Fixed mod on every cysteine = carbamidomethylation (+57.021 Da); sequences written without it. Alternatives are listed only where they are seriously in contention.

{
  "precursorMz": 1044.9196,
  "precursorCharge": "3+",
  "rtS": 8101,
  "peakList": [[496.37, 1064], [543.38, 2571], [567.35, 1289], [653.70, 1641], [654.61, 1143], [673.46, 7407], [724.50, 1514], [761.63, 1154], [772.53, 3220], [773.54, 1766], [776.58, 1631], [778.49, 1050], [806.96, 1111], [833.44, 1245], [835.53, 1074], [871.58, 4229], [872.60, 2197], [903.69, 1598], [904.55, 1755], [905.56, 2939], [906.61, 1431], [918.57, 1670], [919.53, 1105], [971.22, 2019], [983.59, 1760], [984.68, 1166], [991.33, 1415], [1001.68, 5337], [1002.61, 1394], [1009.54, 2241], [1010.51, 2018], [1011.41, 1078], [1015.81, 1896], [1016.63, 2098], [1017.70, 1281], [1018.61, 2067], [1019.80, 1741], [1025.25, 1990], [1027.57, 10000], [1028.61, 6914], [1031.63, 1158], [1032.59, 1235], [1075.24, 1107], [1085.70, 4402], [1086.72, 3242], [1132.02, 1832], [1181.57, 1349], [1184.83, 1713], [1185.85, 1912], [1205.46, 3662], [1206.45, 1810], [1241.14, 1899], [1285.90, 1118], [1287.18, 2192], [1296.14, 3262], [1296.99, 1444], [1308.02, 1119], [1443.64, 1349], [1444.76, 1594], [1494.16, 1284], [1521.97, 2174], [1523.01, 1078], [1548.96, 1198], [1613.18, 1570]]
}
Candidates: {"AKQPDLAPGLTTIGASPTQTVTLVTQPVVTK": "fairly high, 90%"}
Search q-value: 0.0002; Taxon: Homo sapiens; Precursor neutral mass: 3131.737 Da
Annotated peaks: 543.38 y5 | 772.53 y7 | 871.58 y8 | 984.68 y9 | 1085.70 y10 | 1184.83 y11 | 1285.90 y12 | 1205.46 y24(2+) | 724.50 b7 | 496.37 b10(2+) | 1521.97 b16 | 761.63 b16(2+) | 1075.24 b22(2+) | 1296.14 b26(2+) | 1443.64 b29(2+) | 1494.16 b30(2+) | 773.54 y7 M+1 | 872.60 y8 M+1 | 1086.72 y10 M+1 | 1523.01 b16 M+1

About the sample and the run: The sample material stems from Homo sapiens. The protease here was trypsin. Peptide fragmentation: CID. MS2 resolution: low (0.5 m/z tolerance).